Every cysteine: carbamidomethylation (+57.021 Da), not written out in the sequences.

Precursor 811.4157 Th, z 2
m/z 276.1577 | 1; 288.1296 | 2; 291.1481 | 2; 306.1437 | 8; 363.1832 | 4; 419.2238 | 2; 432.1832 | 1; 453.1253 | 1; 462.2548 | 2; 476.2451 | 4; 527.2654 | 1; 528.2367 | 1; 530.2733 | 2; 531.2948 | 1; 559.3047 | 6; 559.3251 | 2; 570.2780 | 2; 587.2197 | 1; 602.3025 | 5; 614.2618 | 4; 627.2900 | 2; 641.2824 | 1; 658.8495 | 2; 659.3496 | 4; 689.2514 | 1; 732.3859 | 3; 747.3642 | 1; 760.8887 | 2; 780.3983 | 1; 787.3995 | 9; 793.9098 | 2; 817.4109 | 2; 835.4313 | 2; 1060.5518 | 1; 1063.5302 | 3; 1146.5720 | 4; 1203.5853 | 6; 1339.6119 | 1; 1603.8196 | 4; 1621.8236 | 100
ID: TGFLGSGSKPMPVSEK - confident
Modifications: none
Elemental formula: C71H116N18O23S
Explained intensity: 84%
Bond coverage: 11 of 15
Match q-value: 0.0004
Species: Caulobacter vibrioides
Precursor neutral mass: 1620.817 Da
Peptide ends: one end was not made by the enzyme
Order not shown by the fragments: G7-K9, P10-M11, E15-K16
Peak identities: precursor 1621.8236, y7 787.3995, b3 306.1437, y5 559.3047, y12 1203.5853, y12^2+ 602.3025, y3 363.1832, y11 1146.5720, b5 476.2451, y13^2+ iso1 659.3496, y14^2+ 732.3859, b11 1063.5302, y4 462.2548, y13^2+ 658.8495, b9 835.4313, y10^2+ 530.2733, b4 419.2238, y15^2+ 760.8887, b9-18 817.4109, b3-18 288.1296, y2 276.1577

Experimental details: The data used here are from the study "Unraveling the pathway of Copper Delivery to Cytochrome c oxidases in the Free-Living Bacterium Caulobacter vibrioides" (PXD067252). Sample source (organism): Caulobacter vibrioides NA1000. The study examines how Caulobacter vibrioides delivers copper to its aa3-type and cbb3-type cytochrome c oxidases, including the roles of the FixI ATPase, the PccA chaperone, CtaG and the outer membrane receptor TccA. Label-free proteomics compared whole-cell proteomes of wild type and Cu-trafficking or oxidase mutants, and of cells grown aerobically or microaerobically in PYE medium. Sample details: strain: NA1000; material: whole cells. Proteolysis: trypsin. Analysis was carried out on timsTOF Pro.